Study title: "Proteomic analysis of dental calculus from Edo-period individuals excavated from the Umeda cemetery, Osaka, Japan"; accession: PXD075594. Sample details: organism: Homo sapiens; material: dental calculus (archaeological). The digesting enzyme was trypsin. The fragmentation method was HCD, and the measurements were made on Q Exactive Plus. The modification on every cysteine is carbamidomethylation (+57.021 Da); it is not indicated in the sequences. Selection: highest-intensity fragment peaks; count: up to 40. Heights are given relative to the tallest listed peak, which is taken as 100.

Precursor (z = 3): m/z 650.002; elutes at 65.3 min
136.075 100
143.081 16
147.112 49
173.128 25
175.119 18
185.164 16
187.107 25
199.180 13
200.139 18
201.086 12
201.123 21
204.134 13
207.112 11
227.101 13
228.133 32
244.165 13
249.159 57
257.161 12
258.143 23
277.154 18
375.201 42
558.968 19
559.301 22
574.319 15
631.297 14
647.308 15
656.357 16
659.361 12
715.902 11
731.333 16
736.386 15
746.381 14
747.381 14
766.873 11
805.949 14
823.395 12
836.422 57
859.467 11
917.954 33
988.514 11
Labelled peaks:
147.112: y1+ +K
574.319: y5+
736.386: y13++
836.422: y15++ +AE
917.954: y16++ +Y
277.154: b2+ +IY
631.297: b11++
257.161: y2-H2O+
258.143: y2-NH3+
249.159: a2+
200.139: int VQ-CO
201.086: int AE
228.133: int VQ
136.075: Imm-Y
Sequence: IYAESFRGAEHLAEVQK
ID confidence: 90%
Modifications: none | Share of listed intensity explained: 52% | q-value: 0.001 | Precursor neutral mass: 1946.984 Da | Stretches of unproven order: A3-E4, S5-H11, A13-Q16